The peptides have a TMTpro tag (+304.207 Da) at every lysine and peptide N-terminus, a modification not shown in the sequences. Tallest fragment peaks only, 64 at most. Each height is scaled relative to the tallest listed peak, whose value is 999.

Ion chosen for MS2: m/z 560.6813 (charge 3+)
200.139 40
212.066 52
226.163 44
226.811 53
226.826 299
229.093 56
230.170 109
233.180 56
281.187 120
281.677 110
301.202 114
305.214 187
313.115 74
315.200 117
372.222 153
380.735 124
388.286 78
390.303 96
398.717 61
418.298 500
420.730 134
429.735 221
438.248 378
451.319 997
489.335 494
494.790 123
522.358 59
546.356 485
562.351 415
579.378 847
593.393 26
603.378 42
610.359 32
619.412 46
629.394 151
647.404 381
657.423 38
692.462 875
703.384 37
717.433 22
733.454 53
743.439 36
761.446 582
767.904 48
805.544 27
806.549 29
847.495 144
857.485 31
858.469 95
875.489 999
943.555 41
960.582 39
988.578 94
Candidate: LAGTNNILQK
Certainty: near certain
Formula: C62[13C]14H132N16[15N]4O21 | Calculated monoisotopic mass: 1679.0227 Da | Precursor error: -0.4 ppm | Share of listed intensity explained: 74% | Source protein: Chemotaxis protein (Bd0663, Q6MQ24) | Protein's organism: Bdellovibrio bacteriovorus | Measured neutral mass: 1679.022 Da | Stretches of unproven order: none
Annotation: 451.319 -> y1 +K, 226.163 -> y1^2, 579.378 -> y2 +Q, 692.462 -> y3 +L, 805.544 -> y4 +I, 418.298 -> b1 +L, 489.335 -> b2 +A, 546.356 -> b3 +G, 647.404 -> b4 +T, 761.446 -> b5 +N, 875.489 -> b6 +N, 988.578 -> b7 +I, 562.351 -> y2-NH3, 281.677 -> y2-NH3^2, 629.394 -> b4-H2O, 743.439 -> b5-H2O, 857.485 -> b6-H2O, 858.469 -> b6-NH3, 390.303 -> a1, 619.412 -> a4, 733.454 -> a5, 847.495 -> a6, 960.582 -> a7, 229.093 -> int(NN), 305.214 -> tag ion

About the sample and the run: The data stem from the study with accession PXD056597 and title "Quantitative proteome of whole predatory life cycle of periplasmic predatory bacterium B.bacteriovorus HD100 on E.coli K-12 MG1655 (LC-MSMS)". The biological source of the sample is Bdellovibrio bacteriovorus HD100. Recorded for this sample: strain: HD100 and K-12 MG1655; material: cell pellet; genotype: wild type; medium: Ca/HEPES buffer. The proteins had been digested by trypsin. What were the spectra measured on? Orbitrap Fusion Lumos.